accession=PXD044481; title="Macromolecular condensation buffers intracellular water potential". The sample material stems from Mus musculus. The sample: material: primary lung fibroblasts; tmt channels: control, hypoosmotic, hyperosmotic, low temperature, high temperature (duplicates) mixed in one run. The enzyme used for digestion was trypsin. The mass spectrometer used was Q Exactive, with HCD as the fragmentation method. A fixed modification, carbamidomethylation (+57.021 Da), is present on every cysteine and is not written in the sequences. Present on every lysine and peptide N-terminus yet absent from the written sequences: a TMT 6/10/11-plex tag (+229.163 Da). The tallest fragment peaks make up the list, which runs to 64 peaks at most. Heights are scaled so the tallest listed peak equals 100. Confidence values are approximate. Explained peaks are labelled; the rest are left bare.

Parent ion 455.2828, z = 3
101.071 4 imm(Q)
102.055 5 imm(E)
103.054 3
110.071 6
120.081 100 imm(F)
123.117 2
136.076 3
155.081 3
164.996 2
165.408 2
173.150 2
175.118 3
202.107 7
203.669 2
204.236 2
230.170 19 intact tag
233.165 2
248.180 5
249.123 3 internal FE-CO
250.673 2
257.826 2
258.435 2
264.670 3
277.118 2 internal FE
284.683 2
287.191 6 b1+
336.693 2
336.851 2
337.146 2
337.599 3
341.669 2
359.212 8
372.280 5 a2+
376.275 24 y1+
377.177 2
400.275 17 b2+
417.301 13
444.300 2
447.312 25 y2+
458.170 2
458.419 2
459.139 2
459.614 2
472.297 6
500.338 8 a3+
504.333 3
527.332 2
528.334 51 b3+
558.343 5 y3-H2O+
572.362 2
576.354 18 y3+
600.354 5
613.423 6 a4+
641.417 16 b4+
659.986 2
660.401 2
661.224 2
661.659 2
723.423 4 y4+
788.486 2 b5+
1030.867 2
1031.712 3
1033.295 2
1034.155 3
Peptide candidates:
  GLQLFEAK, confident
Modified residues: only the fixed ones | Matched intensity: 70% | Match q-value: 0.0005 | Measured neutral mass: 1362.827 Da